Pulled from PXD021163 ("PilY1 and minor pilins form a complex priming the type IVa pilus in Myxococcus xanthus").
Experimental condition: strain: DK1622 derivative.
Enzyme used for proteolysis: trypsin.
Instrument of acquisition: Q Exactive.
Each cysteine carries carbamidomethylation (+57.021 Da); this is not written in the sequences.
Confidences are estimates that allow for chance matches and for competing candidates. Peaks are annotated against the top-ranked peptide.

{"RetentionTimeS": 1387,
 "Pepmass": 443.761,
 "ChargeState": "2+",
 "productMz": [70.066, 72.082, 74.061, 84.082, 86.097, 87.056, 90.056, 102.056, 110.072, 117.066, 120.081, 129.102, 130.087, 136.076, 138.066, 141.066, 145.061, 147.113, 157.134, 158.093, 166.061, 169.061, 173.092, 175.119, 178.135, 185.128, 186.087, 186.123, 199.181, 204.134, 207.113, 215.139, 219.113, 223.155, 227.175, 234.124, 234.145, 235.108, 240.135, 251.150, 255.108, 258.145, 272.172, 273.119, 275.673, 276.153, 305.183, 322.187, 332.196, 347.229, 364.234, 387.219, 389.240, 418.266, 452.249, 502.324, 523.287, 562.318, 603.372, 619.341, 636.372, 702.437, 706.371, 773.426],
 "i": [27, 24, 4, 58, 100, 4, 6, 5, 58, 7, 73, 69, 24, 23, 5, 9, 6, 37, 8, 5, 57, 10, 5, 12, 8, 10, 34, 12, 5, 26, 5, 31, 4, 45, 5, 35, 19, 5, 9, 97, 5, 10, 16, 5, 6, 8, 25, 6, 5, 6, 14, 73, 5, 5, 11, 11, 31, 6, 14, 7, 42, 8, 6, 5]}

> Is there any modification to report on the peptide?
No modification to report.

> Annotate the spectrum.
* 74.061 = imm T
* 84.082 = imm K-NH3
* 86.097 = imm L/I
* 110.072 = imm H
* 120.081 = imm F
* 129.102 = y1-H2O
* 130.087 = y1-NH3
* 147.113 = y1
* 157.134 = IA-CO internal
* 185.128 = IA internal
* 186.123 = y2-H2O
* 204.134 = y2
* 219.113 = AF internal
* 223.155 = a2
* 251.150 = b2
* 305.183 = y3
* 322.187 = HIA internal
* 332.196 = IAF internal
* 364.234 = b3
* 387.219 = y7²⁺
* 452.249 = y4
* 523.287 = y5
* 619.341 = y6-NH3
* 636.372 = y6
* 773.426 = y7

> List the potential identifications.
IHIAFTGK
Conf.: 0.99
Lower-ranked matches: -
Likely interfering peptide: ANVTLLEK (2+), giving b2 186.087, y2 276.153, y3 389.240, y4 502.324, y5 603.372, y6 702.437